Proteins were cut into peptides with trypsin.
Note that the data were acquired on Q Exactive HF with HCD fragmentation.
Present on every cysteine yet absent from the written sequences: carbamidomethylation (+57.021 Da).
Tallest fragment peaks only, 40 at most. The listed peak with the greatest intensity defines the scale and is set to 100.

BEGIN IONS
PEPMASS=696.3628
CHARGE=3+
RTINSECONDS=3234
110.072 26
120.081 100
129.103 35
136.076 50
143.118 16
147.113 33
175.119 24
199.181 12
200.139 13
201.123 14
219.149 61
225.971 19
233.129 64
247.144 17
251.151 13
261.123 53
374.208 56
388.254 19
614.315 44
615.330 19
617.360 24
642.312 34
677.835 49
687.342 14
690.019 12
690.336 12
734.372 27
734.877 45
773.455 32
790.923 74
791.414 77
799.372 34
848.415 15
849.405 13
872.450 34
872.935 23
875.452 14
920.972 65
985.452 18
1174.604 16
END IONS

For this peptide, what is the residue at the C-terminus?
That is lysine (K).

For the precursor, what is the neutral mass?
2086.067 Da [(m/z − 1.00728) × 3].

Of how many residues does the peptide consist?
It has 19 residues.

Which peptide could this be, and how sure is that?
FVPYLIAGIQHGCQDIGAK
Estimated confidence: 99%

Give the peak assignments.
- immonium F, 120.081
- y17(2+), 920.972
- internal PY-CO, 233.129
- a2, 219.149
- internal PYL, 374.208
- internal PY, 261.123
- immonium Y, 136.076
- y13(2+), 677.835
- y14(2+)+i, 734.877
- y6-NH3, 614.315
- y1-H2O, 129.103
- y12(2+), 642.312
- y16(2+), 872.450
- y1, 147.113
- y14(2+), 734.372
- immonium H, 110.072
- y4, 388.254
- y9, 985.452
- b2, 247.144
- y2-NH3, 201.123
- y2-H2O, 200.139

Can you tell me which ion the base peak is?
The ion observed at m/z 120.081 is immonium F. It represents the immonium ion of phenylalanine.

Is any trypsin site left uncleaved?
It has none.

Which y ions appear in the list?
y1, y4, y9, y12, y13, y14, y16 and y17.